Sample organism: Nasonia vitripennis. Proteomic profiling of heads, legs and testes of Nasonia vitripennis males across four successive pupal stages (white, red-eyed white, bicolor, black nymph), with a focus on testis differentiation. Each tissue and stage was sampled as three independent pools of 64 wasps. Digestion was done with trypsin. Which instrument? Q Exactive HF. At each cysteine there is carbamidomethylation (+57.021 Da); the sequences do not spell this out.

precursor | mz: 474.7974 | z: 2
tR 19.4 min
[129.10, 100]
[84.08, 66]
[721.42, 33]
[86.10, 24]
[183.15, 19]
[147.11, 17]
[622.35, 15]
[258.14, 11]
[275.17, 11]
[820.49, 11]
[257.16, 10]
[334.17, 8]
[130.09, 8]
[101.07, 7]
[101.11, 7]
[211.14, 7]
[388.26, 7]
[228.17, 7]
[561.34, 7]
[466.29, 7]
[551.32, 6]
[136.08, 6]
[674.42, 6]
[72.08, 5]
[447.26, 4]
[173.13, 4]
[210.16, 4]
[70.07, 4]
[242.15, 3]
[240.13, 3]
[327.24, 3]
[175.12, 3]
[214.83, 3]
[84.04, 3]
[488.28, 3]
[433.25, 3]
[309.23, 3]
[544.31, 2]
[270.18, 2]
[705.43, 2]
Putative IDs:
1. KVVAYIQK (confidence 0.99)
Molecular formula: C45H77N11O11
Monoisotopic mass: 947.5804 Da
Error: -0.2 ppm
Matched intensity: 91%
Cleavages seen: 7 of 7
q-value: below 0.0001
Organism: Nasonia vitripennis
Neutral mass: 947.580 Da
Fragment matches:
[129.10, 100] "y1-18"
[84.08, 66] "immonium K-17"
[721.42, 33] "y6"
[86.10, 24] "immonium L/I"
[183.15, 19] "none"
[147.11, 17] "y1"
[622.35, 15] "y5"
[258.14, 11] "y2-17"
[275.17, 11] "y2"
[820.49, 11] "y7"
[257.16, 10] "y2-18"
[334.17, 8] "VAY internal"
[130.09, 8] "y1-17"
[101.07, 7] "immonium Q"
[101.11, 7] "a1"
[211.14, 7] "b2-17"
[388.26, 7] "y3"
[228.17, 7] "b2"
[561.34, 7] "b5"
[466.29, 7] "p-17^2+"
[551.32, 6] "y4"
[136.08, 6] "immonium Y"
[674.42, 6] "b6"
[72.08, 5] "immonium V"
[447.26, 4] "VAYI internal"
[173.13, 4] "none"
[210.16, 4] "b2-18"
[70.07, 4] "none"
[242.15, 3] "IQ internal"
[240.13, 3] "none"
[327.24, 3] "b3"
[175.12, 3] "none"
[214.83, 3] "none"
[84.04, 3] "immonium Q-17"
[488.28, 3] "none"
[433.25, 3] "VVAY internal"
[309.23, 3] "b3-18"
[544.31, 2] "b5-17"
[270.18, 2] "VVA internal"
[705.43, 2] "none"